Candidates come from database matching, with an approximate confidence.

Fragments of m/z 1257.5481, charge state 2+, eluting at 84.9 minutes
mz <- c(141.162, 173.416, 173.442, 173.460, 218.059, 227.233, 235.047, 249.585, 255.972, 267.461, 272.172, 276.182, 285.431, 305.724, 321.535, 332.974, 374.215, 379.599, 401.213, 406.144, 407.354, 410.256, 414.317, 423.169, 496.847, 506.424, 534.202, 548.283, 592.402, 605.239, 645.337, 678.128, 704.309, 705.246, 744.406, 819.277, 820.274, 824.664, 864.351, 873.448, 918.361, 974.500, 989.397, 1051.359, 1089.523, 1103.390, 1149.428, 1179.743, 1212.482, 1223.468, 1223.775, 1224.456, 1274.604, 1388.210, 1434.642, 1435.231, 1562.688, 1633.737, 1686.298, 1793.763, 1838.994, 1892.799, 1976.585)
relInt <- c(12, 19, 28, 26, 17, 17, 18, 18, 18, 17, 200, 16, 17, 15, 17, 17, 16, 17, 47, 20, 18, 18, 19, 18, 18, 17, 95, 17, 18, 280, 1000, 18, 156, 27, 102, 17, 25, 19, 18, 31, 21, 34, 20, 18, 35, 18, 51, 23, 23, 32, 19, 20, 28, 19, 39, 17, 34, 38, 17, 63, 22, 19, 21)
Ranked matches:
1) QM(+15.99)FQAVC(+57.02)AQC(+57.02)GQDTEVPFEPR	0.99
PTMs: oxidation on M2, carbamidomethylation on C7 and carbamidomethylation on C10
Molecular formula: C105H160N30O36S3
Calculated mass: 2513.0774 Da
Error: +1.7 ppm
Intensity explained: 73%
Backbone bonds with an ion: 14 of 20
Taxon: Dehalococcoides mccartyi
Precursor neutral mass: 2513.082 Da
Stretches of unproven order: Q1-F3, Q4-V6, G11-Q12, P20-R21
Fragment annotation:
218.059,C(+57.02)G internal
272.172,y2+
401.213,y3+
406.144,b3-NH3+
423.169,b3+
534.202,b4-NH3+
548.283,y4+
605.239,b5-NH3+
645.337,y5+
704.309,b6-NH3+
744.406,y6+
873.448,y7+
974.500,y8+
1089.523,y9+
1223.468,b10-NH3+
1274.604,y11+
1434.642,y12+
1562.688,y13+
1633.737,y14+
1793.763,y15+

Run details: Taxonomy: Dehalococcoides mccartyi CBDB1. Recorded for this sample: strain: CBDB1; material: cells; medium: carbonate-buffered synthetic medium with acetate, hydrogen and 1,2,3-trichlorobenzene. The digestion used trypsin.